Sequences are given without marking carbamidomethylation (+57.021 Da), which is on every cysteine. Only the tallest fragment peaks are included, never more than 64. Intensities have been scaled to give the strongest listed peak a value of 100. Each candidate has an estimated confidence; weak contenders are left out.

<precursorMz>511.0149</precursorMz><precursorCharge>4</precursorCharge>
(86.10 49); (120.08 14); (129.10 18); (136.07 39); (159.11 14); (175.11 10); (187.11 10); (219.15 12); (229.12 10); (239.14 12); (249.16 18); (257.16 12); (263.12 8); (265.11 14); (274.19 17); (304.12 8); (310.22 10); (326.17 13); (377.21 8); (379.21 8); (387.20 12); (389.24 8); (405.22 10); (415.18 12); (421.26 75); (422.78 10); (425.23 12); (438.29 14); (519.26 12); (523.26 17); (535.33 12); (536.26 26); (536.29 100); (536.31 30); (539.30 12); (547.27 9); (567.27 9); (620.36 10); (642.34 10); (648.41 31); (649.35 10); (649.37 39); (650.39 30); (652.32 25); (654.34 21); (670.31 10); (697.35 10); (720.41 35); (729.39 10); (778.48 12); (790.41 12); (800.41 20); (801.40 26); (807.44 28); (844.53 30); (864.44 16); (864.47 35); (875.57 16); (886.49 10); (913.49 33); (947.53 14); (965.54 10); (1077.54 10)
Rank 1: MKPLDGSALYTGSALDFVR 0.99
Chemical formula: C91H145N23O28S | Matched intensity: 44% | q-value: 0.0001 | From protein: Collagen alpha-3(VI) chain (COL6A3, P12111) | Organism: Homo sapiens | Residues the ladder does not order: M1-G6, S7-A8, Y10-T11, V18-R19
Matched peaks: 86.10: L/I immonium | 120.08: F immonium | 229.12: LD internal | 257.16: y2-NH3 | 274.19: y2 | 421.26: y3 | 519.26: y4-NH3 | 536.29: y4 | 642.34: b6 | 649.37: y5 | 652.32: b13-H2O^2 | 720.41: y6 | 790.41: y7-NH3 | 800.41: b8 | 807.44: y7 | 864.47: y8 | 913.49: b9

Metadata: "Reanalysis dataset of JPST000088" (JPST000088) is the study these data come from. Sample species: Homo sapiens. The protease used was trypsin. Spectrometer: TripleTOF 5600.